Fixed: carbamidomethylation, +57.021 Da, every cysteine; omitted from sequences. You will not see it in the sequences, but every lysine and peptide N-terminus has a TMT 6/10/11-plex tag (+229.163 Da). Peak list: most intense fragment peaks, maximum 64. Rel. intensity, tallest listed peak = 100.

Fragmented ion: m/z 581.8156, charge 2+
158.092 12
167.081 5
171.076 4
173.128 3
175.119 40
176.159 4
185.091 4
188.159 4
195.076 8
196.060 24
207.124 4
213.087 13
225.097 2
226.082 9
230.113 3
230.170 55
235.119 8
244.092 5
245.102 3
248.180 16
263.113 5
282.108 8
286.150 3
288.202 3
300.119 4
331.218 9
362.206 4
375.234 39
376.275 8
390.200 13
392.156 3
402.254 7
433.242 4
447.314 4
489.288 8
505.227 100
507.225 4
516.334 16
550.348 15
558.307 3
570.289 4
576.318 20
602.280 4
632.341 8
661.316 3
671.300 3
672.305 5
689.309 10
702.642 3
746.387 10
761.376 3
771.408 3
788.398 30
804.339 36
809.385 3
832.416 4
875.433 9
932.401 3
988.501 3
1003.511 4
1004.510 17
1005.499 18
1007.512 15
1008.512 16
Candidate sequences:
* TASSPDSLR: 99%
Mods: only the fixed ones
Monoisotopic mass: 1161.6193 Da
Precursor error: -2.2 ppm
Explained intensity: 36%
Bonds covered: 7 of 8
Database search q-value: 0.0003
Assigned peaks: 158.092 is y1-NH3, 175.119 is y1, 230.170 is cleaved tag, 282.108 is int. SPD-H2O, 288.202 is y2, 300.119 is int. SPD, 331.218 is b1, 375.234 is y3, 402.254 is b2, 489.288 is b3, 558.307 is b4-H2O, 570.289 is y5-NH3, 576.318 is b4, 761.376 is y7, 788.398 is b6, 832.416 is y8, 875.433 is b7
Probably co-isolated: CDPSDQNP/2 at m/z 581.25, with 230.113 is y2, 505.227 is b2, 602.280 is b3, 689.309 is b4, 804.339 is b5, 932.401 is b6

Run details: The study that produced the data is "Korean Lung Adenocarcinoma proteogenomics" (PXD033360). The sample originates from Homo sapiens. The sample: material: lung tissue; clinical group: never-smoker lung adenocarcinoma without EGFR or ALK alteration; extract: tryptic peptides, high-pH reversed-phase fraction, global proteome; fraction: 21. Protein cleavage by trypsin. Precursors were fragmented using HCD; instrument: Q Exactive.